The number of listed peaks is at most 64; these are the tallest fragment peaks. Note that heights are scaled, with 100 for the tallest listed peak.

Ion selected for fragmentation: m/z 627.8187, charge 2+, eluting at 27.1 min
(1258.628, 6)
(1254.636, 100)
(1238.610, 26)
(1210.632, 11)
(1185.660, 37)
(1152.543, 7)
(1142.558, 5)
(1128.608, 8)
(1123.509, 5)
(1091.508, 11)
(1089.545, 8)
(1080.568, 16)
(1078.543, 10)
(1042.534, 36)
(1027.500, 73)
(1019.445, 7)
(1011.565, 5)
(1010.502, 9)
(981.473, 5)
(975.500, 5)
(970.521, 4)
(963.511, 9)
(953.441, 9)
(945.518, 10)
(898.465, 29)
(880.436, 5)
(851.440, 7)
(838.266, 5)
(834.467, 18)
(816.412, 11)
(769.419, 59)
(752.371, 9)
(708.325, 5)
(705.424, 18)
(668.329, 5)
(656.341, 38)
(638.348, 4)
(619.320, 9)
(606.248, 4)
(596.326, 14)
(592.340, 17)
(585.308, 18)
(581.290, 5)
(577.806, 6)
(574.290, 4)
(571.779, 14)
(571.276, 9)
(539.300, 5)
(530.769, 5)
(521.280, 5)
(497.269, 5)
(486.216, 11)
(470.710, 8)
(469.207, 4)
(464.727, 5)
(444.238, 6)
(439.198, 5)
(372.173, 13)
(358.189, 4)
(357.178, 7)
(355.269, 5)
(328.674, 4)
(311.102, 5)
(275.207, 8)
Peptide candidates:
  LNEELAYM[+15.9949]KK - 99%
Modifications: oxidation on M8 | Formula: C55H91N13O18S | Theoretical neutral mass: 1253.6326 Da | Precursor mass error: -7.7 ppm | Bonds covered: 7 of 9 | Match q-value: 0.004 | Precursor neutral mass: 1253.623 Da | Order not fixed by the main ion series: Y7-M8
Annotation: y2 = 275.207 | y4 = 585.308 | y5 = 656.341 | y5++ = 328.674 | y6 = 769.419 | y7 = 898.465 | y8 = 1027.500 | y9++ = 571.276 | b3 = 357.178 | b4 = 486.216 | y5-CH4SO = 592.340 | y6-CH4SO = 705.424 | y7-CH4SO = 834.467 | y8-CH4SO = 963.511 | y8-NH3 = 1010.502 | b5-H2O = 581.290 | b9-NH3 = 1091.508 | prec-NH3++ = 619.320 | prec = 1254.636 | int EEL = 372.173 | int YM[+15.9949]K = 439.198

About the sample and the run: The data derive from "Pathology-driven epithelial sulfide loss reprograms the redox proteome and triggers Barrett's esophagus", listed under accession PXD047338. Sample source (organism): Homo sapiens. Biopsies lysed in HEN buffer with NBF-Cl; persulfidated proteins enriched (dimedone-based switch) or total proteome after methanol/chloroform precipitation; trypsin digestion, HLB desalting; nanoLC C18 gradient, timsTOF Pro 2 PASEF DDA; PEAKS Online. Sample conditions: material: esophageal biopsy. Protease for the digest: trypsin. For these measurements the instrument was timsTOF Pro 2.